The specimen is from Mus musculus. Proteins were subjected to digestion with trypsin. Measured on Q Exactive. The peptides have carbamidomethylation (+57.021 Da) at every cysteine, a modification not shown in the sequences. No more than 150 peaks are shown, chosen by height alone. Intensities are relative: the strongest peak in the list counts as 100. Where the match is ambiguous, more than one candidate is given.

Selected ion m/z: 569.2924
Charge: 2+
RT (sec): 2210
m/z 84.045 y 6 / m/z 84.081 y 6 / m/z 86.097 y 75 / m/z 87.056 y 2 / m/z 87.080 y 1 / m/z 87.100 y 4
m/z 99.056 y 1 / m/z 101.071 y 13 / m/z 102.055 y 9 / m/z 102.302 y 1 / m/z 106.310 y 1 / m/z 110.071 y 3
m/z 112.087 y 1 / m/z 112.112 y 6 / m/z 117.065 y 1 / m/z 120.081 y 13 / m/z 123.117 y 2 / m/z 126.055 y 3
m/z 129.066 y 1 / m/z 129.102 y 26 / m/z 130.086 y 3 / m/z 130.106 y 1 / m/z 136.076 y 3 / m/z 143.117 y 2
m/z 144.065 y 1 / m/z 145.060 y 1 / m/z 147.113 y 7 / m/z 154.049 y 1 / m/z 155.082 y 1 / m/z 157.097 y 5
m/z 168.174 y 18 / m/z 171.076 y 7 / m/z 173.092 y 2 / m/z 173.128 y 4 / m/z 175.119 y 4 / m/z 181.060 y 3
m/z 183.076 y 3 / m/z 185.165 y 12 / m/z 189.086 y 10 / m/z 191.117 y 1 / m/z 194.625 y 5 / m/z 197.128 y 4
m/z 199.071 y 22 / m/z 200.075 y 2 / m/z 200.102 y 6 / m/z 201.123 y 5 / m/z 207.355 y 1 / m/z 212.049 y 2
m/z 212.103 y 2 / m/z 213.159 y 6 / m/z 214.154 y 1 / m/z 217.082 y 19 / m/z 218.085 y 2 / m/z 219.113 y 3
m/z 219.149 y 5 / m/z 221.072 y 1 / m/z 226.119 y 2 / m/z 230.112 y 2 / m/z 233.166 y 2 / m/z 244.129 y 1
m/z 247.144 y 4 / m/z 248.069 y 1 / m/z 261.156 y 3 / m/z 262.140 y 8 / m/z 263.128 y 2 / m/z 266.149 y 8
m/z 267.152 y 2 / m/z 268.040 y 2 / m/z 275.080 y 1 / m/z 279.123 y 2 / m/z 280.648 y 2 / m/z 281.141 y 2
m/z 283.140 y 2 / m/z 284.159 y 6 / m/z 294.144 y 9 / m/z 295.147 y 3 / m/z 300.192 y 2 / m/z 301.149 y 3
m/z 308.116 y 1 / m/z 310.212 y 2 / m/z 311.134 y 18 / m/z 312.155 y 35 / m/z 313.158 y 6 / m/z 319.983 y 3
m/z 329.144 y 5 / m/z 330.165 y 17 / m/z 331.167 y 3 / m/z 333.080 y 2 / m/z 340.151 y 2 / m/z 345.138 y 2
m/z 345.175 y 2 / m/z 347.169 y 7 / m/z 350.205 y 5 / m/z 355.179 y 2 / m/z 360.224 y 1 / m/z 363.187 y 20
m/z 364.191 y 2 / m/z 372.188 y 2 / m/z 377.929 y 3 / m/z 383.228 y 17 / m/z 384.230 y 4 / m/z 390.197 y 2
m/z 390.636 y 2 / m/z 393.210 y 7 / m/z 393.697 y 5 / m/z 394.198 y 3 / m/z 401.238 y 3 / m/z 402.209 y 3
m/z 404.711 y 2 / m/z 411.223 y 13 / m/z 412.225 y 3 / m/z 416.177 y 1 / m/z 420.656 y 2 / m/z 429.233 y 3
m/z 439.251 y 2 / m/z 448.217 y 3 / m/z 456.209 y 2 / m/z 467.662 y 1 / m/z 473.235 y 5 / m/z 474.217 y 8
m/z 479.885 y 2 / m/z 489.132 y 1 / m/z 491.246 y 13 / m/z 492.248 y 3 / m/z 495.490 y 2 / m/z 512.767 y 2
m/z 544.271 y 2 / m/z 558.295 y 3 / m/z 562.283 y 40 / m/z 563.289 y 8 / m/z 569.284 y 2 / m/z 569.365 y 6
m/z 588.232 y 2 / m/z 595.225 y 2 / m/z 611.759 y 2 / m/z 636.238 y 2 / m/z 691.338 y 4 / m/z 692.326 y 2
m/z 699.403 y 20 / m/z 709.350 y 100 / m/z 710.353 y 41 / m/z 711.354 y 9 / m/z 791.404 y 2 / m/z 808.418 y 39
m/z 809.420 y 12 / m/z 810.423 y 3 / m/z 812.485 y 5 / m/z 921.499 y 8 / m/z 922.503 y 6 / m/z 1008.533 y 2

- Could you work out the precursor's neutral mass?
  First m/z − 1.00728, then × 2: 1136.570 Da.

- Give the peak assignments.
  y1+ +K 147.113
y2+ +D 262.140
y3+ +T 363.187
y4+ +Q 491.246
y5+ +A 562.283
y6+ +F 709.350
y6++ 355.179
y7+ +V 808.418
y7++ 404.711
y8+ +L 921.499
y9+ +S 1008.533
b2+ +ES 217.082
b3+ +L 330.165
b4+ +V 429.233
y1-H2O+ 129.102
y1-NH3+ 130.086
y2-H2O+ 244.129
y3-H2O+ 345.175
y4-H2O+ 473.235
y4-NH3+ 474.217
y5-H2O+ 544.271
y6-H2O+ 691.338
y6-NH3+ 692.326
b2-H2O+ 199.071
b3-H2O+ 312.155
b4-H2O+ 411.223
b5-H2O+ 558.295
a1+ 102.055
a2+ 189.086
a4+ 401.238
internal SL-CO 173.128
internal LV-CO 185.165
internal FA-CO 191.117
internal AQ 200.102
internal SL 201.123
internal QT-H2O 212.103
internal LV 213.159
internal FA 219.113
internal VF-CO 219.149
internal QT 230.112
internal VF 247.144
internal AQT-H2O 283.140
internal SLV 300.192
internal AQT 301.149
internal QTD 345.138
internal FAQ 347.169
internal AQTD 416.177
internal FAQT 448.217
E-H2O immonium 84.045
K-NH3 immonium 84.081
L/I immonium 86.097
Q immonium 101.071
F immonium 120.081
L/I immonium M+1 87.100
y1-H2O+ M+1 130.106
b2-H2O+ M+1 200.075
b2+ M+1 218.085
b3-H2O+ M+1 313.158
b3+ M+1 331.167
y3+ M+1 364.191
b4-H2O+ M+1 412.225
y4+ M+1 492.248
y5+ M+1 563.289
y6+ M+1 710.353
y6+ M+2 711.354
y7+ M+1 809.420
y7+ M+2 810.423
y8+ M+1 922.503

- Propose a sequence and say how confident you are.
  1. ESLVFAQTDK | near certain, 99%